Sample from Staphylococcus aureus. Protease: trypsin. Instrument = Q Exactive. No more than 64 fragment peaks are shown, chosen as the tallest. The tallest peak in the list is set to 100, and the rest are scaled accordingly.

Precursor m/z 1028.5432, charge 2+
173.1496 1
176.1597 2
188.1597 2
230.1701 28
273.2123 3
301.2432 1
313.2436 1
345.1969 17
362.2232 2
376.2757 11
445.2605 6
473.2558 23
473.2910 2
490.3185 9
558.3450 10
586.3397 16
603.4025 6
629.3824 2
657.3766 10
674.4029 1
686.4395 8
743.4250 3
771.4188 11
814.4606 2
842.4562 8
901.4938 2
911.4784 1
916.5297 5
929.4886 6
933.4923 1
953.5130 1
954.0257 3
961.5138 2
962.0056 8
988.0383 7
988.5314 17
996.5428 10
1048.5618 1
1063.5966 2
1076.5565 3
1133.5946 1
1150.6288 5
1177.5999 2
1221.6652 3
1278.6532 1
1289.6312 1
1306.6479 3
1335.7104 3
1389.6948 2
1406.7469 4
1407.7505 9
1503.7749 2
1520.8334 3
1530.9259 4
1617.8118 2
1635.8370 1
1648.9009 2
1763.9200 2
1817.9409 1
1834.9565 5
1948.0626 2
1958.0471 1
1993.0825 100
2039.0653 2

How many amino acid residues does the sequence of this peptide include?
The peptide is 14 residues long.

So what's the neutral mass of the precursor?
By the relation M = (m/z − 1.00728) × 2, M is 2055.072 Da.

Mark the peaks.
m/z 376.2757: y1
m/z 490.3185: y2
m/z 603.4025: y3
m/z 345.1969: b1
m/z 473.2558: b2
m/z 586.3397: b3
m/z 657.3766: b4
m/z 771.4188: b5
m/z 842.4562: b6
m/z 929.4886: b7
m/z 1076.5565: b8
m/z 1177.5999: b9
m/z 1306.6479: b10
m/z 473.2910: y2-NH3
m/z 686.4395: y4-CH4SO
m/z 916.5297: y6-CH4SO
m/z 1063.5966: y7-CH4SO
m/z 1150.6288: y8-CH4SO
m/z 1221.6652: y9-CH4SO
m/z 1335.7104: y10-CH4SO
m/z 1406.7469: y11-CH4SO
m/z 911.4784: b7-H2O
m/z 1289.6312: b10-NH3
m/z 445.2605: a2
m/z 558.3450: a3
m/z 629.3824: a4
m/z 743.4250: a5
m/z 814.4606: a6
m/z 901.4938: a7
m/z 1048.5618: a8
m/z 1278.6532: a10
m/z 996.5428: p-CH4SO++
m/z 230.1701: whole tag

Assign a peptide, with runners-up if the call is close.
#1 [TMT6plex]-DQIANASFTEM[Oxidation]LNK[TMT6plex] (confidence 0.99)

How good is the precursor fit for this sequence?
The error is +0.3 ppm, given a calculated m/z of 1028.5429.

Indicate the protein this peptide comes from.
Foldase protein PrsA (prsA, P60747), residues 53 to 66.

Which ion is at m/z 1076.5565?
The peak at m/z 1076.5565 is the ion b8, which here means the first 8 residues (DQIANASF), charge 1+.